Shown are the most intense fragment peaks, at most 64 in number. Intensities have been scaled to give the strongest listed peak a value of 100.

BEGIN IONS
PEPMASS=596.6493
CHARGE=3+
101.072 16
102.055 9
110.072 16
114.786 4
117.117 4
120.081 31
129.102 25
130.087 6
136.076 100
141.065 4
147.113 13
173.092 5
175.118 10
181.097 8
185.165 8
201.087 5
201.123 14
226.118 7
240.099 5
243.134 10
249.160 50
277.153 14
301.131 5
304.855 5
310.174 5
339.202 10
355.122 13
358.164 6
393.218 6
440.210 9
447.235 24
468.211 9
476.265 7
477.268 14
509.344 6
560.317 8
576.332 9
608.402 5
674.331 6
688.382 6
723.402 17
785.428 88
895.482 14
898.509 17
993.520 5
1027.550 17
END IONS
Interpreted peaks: 147.113: y1, 310.174: y2, 447.235: y3, 560.317: y4, 688.382: y5, 785.428: y6, 393.218: y6++, 898.509: y7, 1027.550: y8, 277.153: b2, 129.102: y1-H2O, 130.087: y1-NH3, 249.160: a2, 226.118: int PQ, 243.134: int LE, 301.131: int HY, 339.202: int LPQ, 101.072: imm. Q, 102.055: imm. E, 110.072: imm. H, 136.076: imm. Y
Putative peptide: IYQGADLELPQIHYK
How sure: very strong
Formula: C83H126N20O24 | Monoisotopic mass: 1786.9254 Da | Error: +0.4 ppm | Explained intensity: 67% | Bond coverage: 9 of 14 | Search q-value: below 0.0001 | From protein: Surfactin synthase subunit 2 (srfAB, Q04747) | Protein positions: 1201-1215

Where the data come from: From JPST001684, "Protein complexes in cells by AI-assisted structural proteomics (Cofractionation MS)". The specimen is from Bacillus subtilis subsp. subtilis str. 168. Recorded for this sample: strain: 168. The digestion used trypsin. Acquired on Q Exactive.